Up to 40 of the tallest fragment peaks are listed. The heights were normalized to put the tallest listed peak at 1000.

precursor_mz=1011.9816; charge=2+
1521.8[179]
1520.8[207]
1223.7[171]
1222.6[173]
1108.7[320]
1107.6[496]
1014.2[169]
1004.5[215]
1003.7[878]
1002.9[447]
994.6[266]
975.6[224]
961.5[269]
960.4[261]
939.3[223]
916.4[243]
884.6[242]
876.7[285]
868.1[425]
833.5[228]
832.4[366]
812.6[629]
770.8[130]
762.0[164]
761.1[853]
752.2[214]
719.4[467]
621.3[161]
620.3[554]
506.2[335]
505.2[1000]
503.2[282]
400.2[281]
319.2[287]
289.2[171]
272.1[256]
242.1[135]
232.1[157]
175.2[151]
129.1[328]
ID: TGLQCPSNDFKLVDGESGR
Reliability: very strong
Calculated mass: 2021.9477 Da
Precursor mass error: +0.5 ppm
Share of listed intensity explained: 69%
Bonds covered: 14 of 18
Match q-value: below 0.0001
Taxon: Mus musculus
Peak annotations:
ion	m/z
y1	175.2
y2	232.1
b3	272.1
y3	319.2
b4	400.2
b5	503.2
y5	505.2
y5 isotope	506.2
y6	620.3
y6 isotope	621.3
y7	719.4
y14++	761.1
y15++	812.6
y8	832.4
y8 isotope	833.5
y16++	876.7
b9	916.4
y9	960.4
y18++	961.5
p-H2O++	1002.9
y10	1107.6
y10 isotope	1108.7
y11	1222.6
y14	1520.8
y14 isotope	1521.8

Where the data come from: Material from Mus musculus was analysed. Sample details: strain: TX1072 female embryonic stem cell line or derived clone; material: embryonic stem cell nuclear extract; extract: anti-FLAG immunoprecipitation, on-bead digest. Peptides were produced with trypsin as the protease. Fragment spectra were generated by HCD and measured on Orbitrap Fusion. MS2 resolution: low (0.5 m/z tolerance).